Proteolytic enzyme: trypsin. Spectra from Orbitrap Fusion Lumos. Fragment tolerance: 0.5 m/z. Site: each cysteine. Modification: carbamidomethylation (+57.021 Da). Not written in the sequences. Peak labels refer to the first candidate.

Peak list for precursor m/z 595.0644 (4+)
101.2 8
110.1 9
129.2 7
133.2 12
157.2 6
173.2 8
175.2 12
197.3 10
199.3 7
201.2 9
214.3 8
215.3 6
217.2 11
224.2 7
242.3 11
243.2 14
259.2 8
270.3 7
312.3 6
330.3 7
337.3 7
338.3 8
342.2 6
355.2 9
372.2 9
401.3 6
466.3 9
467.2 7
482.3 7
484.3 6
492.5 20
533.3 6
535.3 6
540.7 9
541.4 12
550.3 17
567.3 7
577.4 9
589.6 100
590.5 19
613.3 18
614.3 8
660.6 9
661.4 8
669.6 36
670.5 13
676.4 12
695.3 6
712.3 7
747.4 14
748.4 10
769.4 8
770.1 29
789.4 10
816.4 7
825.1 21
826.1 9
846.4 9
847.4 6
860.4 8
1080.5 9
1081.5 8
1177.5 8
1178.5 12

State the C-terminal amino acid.
That is arginine (R).

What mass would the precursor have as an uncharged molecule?
In daltons, 2376.228, from (m/z − 1.00728) × 4.

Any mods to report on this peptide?
Modifications to report: none.

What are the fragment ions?
| m/z | ion |
|---|---|
| 175.2 | y1 +R |
| 533.3 | y4 +MQV |
| 747.4 | y6 +TI |
| 846.4 | y7 +V |
| 492.5 | y8^2 +H |
| 1080.5 | y9 +P |
| 540.7 | y9^2 |
| 1177.5 | y10 +P |
| 589.6 | y10^2 |
| 669.6 | y11^2 +C |
| 769.4 | y13^2 +SI |
| 242.3 | b2 +QL |
| 355.2 | b3 +L |
| 613.3 | b5 +EE |
| 712.3 | b6 +V |
| 157.2 | y1-H2O |
| 224.2 | b2-H2O |
| 337.3 | b3-H2O |
| 466.3 | b4-H2O |
| 695.3 | b6-NH3 |
| 214.3 | a2 |
| 110.1 | imm H |
| 614.3 | b5 M+1 |

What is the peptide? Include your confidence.
1. QLLEEVQSICPPHVTIMQVR [high]

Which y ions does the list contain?
y1, y4, y6, y7, y8, y9, y10, y11 and y13.

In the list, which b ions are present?
b2, b3, b5 and b6.

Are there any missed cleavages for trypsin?
It has none.

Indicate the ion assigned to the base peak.
Ion: y10^2. m/z: 589.6. Corresponds to the last 10 residues (PPHVTIMQVR), charge 2+.